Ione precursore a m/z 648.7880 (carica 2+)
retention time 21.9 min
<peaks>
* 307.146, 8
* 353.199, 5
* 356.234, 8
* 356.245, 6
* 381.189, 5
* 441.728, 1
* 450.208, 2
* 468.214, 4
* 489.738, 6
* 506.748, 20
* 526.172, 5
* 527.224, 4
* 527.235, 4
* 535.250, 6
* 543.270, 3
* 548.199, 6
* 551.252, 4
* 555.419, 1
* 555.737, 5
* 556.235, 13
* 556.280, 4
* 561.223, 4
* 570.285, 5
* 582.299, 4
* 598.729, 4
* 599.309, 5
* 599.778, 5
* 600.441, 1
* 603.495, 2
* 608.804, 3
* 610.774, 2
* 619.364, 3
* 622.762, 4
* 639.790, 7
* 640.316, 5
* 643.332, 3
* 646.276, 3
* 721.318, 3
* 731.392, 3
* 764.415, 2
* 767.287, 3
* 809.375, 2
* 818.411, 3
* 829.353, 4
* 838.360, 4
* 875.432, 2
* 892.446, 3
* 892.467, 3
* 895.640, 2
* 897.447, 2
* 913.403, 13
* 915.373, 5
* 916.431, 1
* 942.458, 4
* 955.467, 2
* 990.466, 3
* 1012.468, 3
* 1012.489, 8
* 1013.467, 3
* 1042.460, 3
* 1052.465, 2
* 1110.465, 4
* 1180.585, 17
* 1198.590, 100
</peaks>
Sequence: SVGHSIS(ph)IEC(cam)K
ID confidence: 95%
Alternatives: nothing close
PTMs: phosphorylation on S7 and carbamidomethylation on C10; Elemental formula: C50H86N15O21PS; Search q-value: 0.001; Protein: Histone-lysine N-methyltransferase ASH1L (ASH1L, Q9NR48); Observed mass: 1295.561 Da
Matched peaks: 307.146 [y2], 829.353 [y6], 527.224 [y8^2], 1110.465 [y9], 555.737 [y9^2], 381.189 [b4], 818.411 [y7-H3PO4], 955.467 [y8-H3PO4], 1012.489 [y9-H3PO4], 506.748 [y9-H3PO4^2], 556.280 [y10-H3PO4^2], 450.208 [b5-H2O], 892.446 [b9-H3PO4]

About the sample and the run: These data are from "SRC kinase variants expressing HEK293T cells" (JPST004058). This one is from Homo sapiens. Sample details: strain: HEK293T; material: cell lysate; extract: TiO2 phosphopeptide enrichment; genotype: GFP only (control). The digestion used trypsin.